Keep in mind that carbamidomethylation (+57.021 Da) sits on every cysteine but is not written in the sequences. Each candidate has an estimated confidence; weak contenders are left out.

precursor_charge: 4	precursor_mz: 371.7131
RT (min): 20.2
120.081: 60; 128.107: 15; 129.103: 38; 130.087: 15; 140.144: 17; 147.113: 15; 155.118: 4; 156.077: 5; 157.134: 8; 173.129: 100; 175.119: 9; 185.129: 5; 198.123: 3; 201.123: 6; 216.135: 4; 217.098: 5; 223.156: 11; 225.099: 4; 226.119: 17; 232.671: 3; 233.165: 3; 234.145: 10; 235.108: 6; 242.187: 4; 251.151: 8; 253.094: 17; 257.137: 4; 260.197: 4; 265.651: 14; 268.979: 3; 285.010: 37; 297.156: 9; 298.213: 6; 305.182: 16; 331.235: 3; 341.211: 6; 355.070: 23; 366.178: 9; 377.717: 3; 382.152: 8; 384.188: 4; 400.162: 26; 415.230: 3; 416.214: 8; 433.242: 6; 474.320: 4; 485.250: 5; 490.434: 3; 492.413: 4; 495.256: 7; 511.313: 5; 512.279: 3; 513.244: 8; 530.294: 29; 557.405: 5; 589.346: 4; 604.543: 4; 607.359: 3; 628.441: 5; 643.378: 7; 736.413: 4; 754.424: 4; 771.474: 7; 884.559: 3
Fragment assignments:
147.113 → y1 +K
234.145 → y2 +S
305.182 → y3 +A
433.242 → y4 +Q
530.294 → y5 +P
265.651 → y5 2+
643.378 → y6 +L
771.474 → y7 +K
884.559 → y8 +I
511.313 → y9 2+ +H
341.211 → y9 3+
201.123 → b2 +SI
129.103 → y1-H2O
130.087 → y1-NH3
216.135 → y2-H2O
415.230 → y4-H2O
416.214 → y4-NH3
512.279 → y5-H2O
257.137 → y5-NH3 2+
173.129 → a2
198.123 → internal PQ-CO
223.156 → internal HI-CO
225.099 → internal DH-CO
226.119 → internal PQ
242.187 → internal IK
251.151 → internal HI
253.094 → internal DH
297.156 → internal PQA
366.178 → internal DHI
384.188 → internal PQAS
400.162 → internal FDH
513.244 → internal IFDH
120.081 → Imm-F
Putative peptide: SIFDHIKLPQASK (99%)
PTMs: none | Calculated mass: 1482.8195 Da | Backbone bonds with an ion: 10 of 12 | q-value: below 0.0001 | Protein match: Bcl-2-associated transcription factor 1 (BCLAF1, Q9NYF8) | Observed mass: 1482.823 Da | Residues the ladder does not order: S1-I2, F3-D4

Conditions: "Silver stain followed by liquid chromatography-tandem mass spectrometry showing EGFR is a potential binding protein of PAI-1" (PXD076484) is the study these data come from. Sample source (organism): Homo sapiens. The sample: strain: Panc-1; material: pancreatic ductal adenocarcinoma cells; treatment: pull-down with bait Flag-PAI-1; extract: anti-Flag immunoprecipitate. Digest: trypsin. Measured on Q Exactive Plus (HCD).